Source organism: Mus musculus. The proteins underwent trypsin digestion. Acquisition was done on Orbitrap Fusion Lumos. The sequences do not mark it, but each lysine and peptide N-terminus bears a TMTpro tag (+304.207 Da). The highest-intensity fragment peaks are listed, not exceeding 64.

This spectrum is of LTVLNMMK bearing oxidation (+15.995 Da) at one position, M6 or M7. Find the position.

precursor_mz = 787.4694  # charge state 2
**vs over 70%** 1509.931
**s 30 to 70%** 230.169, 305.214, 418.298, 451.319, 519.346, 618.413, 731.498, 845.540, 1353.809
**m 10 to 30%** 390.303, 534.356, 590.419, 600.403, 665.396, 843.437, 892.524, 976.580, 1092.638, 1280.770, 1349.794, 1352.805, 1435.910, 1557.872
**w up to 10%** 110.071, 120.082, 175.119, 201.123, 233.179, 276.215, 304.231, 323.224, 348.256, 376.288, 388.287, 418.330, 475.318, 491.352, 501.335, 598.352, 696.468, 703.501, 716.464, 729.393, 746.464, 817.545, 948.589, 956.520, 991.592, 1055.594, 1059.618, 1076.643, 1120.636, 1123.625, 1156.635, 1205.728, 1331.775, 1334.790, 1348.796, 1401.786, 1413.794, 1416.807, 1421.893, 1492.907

A fit to y2 at 598.352 and b6 at 976.580 is obtained with M7 and not with M6. The modification is on M7: LTVLNMM[+15.9949]K.

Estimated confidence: 0.99
Interpreted peaks: 451.319 (y1) | 598.352 (y2) | 729.393 (y3) | 843.437 (y4) | 956.520 (y5) | 1055.594 (y6) | 1156.635 (y7) | 418.298 (b1) | 519.346 (b2) | 618.413 (b3) | 731.498 (b4) | 845.540 (b5) | 976.580 (b6) | 1123.625 (b7) | 534.356 (y2-CH4SO) | 665.396 (y3-CH4SO) | 892.524 (y5-CH4SO) | 991.592 (y6-CH4SO) | 1092.638 (y7-CH4SO) | 501.335 (b2-H2O) | 600.403 (b3-H2O) | 1059.618 (b7-CH4SO) | 390.303 (a1) | 491.352 (a2) | 590.419 (a3) | 703.501 (a4) | 817.545 (a5) | 948.589 (a6) | 305.214 (tag ion)